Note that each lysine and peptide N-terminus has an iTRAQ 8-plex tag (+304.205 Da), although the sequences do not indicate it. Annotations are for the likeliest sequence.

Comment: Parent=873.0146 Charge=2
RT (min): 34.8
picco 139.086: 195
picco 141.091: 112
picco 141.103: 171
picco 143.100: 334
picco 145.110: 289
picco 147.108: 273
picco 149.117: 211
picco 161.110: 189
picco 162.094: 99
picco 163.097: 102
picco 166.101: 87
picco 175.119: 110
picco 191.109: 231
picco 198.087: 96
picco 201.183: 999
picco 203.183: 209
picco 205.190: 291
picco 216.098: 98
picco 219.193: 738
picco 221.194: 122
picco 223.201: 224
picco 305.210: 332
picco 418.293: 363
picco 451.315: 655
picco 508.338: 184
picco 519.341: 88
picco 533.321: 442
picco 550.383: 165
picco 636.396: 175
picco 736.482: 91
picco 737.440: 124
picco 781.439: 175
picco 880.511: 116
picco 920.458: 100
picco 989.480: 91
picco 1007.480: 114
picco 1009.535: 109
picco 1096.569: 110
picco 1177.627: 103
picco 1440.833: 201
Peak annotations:
- y1, 451.32
- y2, 550.38
- y4, 736.48
- b1, 418.29
- b2, 533.32
- b4, 781.44
- b5, 880.51
- b6, 1009.54
- b7, 1096.57
- b8-H2O, 1177.63
- tag ion, 305.21
Best hit: LDTFVESVVK (0.99)
Backbone bonds with an ion: 8 of 9
From protein: V-type proton ATPase subunit C (A0A3Q1FEW2)
Location: 61-70
Protein's organism: Acanthochromis polyacanthus
Measured neutral mass: 1744.015 Da
Stretches of unproven order: T3-F4

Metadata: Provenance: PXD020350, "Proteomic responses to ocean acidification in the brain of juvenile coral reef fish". The sample analysed here came from Acanthochromis polyacanthus. Conditions of this sample: material: whole brain; time: juvenile, 5 weeks old; extract: protein, tryptic peptides, SCX fractionated; mixed channels: control and elevated CO2 (short-term, long-term, inter-generational) for sensitive and tolerant parental phenotypes. The protease here was trypsin. The mass spectrometer used for acquisition was Q Exactive HF.